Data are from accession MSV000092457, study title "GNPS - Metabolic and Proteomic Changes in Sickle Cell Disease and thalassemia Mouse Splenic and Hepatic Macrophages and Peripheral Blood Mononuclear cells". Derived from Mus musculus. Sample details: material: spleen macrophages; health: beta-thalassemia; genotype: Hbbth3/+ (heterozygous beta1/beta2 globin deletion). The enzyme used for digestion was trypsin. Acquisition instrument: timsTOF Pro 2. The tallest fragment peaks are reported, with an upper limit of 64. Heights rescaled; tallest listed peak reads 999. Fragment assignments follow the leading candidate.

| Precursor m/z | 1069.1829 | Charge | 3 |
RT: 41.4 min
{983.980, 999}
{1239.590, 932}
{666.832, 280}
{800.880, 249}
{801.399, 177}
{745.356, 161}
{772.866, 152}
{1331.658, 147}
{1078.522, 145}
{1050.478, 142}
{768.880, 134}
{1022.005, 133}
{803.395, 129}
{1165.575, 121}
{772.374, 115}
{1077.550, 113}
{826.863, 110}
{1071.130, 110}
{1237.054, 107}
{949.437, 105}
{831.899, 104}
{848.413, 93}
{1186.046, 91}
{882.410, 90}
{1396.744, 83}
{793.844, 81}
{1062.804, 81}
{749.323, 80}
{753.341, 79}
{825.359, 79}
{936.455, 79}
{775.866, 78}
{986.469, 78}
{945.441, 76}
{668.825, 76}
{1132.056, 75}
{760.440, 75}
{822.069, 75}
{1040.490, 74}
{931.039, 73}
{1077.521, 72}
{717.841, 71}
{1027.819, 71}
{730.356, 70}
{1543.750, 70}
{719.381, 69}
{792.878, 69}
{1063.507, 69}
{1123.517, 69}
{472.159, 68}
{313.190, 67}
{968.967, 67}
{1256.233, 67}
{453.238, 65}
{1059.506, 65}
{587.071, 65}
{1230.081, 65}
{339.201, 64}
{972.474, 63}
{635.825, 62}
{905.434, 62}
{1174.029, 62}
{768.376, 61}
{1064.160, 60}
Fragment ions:
949.437,y8
1050.478,y9
1331.658,y12
1543.750,y14
772.374,y14++
800.880,y15++
983.980,y19++
719.381,b6
848.413,b7
1239.590,b10
668.825,b11++
803.395,b14++
831.899,b15++
986.469,b18++
1022.005,b19++
1078.522,b20++
945.441,b8-H2O
1059.506,b9-NH3
1063.507,parent-NH3+++
What it could be: {"KSDLFQEDLYPPTAGPDPALTAEEW[Dioxidation]LGGR": "unlikely, 35%"}
Measured neutral mass: 3204.527 Da